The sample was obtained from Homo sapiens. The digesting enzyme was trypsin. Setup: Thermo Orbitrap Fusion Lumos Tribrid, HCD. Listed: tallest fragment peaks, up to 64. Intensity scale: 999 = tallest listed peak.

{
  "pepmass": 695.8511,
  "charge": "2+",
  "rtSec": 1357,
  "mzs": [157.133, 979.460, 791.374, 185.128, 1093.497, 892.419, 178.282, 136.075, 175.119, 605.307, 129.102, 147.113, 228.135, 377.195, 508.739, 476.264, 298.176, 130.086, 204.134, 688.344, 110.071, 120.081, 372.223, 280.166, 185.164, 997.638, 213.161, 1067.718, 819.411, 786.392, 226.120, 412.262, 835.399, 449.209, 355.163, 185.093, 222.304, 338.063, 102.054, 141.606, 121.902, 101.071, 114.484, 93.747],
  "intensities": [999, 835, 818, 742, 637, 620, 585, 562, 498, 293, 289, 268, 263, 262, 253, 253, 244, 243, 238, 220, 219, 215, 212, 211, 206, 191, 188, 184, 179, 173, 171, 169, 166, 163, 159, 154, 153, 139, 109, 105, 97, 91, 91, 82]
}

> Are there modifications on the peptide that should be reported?
Nope.

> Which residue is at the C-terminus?
Arginine (R).

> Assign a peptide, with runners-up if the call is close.
ALINSTGEEVAMR 99%

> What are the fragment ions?
y1 = 175.12, y3 = 377.20, y4 = 476.26, y5 = 605.31, y7 = 791.37, y8 = 892.42, y9 = 979.46, y10 = 1093.50, b2 = 185.13, b4 = 412.26, b8 = 786.39, a2 = 157.13, internal-IN = 228.14, immonium E = 102.05

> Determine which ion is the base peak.
What appears at m/z 157.133 is a2, namely the first 2 residues (AL), charge 1+, minus CO.

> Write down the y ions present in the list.
y1, y3, y4, y5, y7, y8, y9 and y10.

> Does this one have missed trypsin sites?
Missed cleavages: none.

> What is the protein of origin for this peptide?
Prelamin-A/C (LMNA, P02545), residues 529 to 541.